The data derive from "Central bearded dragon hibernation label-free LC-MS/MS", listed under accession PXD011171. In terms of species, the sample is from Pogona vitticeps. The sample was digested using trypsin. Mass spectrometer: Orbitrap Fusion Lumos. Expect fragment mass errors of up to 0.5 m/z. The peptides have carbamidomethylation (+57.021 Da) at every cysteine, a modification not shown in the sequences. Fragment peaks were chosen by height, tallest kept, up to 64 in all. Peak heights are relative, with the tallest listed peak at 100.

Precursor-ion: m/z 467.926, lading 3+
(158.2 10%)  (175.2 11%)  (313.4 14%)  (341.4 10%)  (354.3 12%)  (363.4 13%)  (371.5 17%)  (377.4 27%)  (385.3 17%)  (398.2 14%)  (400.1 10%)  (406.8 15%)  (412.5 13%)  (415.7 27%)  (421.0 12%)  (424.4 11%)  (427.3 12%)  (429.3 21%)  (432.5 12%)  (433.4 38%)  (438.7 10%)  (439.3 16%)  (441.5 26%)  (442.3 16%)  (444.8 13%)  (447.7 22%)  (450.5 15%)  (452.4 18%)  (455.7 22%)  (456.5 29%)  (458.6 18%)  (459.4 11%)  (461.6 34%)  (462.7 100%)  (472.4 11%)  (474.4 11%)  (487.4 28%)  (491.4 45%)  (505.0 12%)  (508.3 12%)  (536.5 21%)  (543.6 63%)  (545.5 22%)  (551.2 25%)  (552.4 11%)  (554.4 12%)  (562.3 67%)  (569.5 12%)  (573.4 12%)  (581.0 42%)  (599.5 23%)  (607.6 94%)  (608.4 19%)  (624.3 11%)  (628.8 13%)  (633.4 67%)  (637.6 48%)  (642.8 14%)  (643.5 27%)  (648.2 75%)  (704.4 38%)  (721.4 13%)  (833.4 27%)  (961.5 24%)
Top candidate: KLAKQEAAANAMR
Estimated confidence: firm, 99%
Other candidates: none in contention
Molecular formula: C58H104N20O18S; Monoisotopic mass: 1400.7558 Da; Cleavages seen: 10 of 12; Observed mass: 1400.756 Da; Order not fixed by the main ion series: N10-M12
Assignments:
mz,ion
158.2,y1-NH3+
175.2,y1+
313.4,b3+
385.3,b7++
421.0,b8++
424.4,b4-NH3+
456.5,b9++
491.4,y4+
545.5,y10++
562.3,y5+
569.5,b5+
581.0,y11++
633.4,y6+
637.6,y12++
704.4,y7+
833.4,y8+
961.5,y9+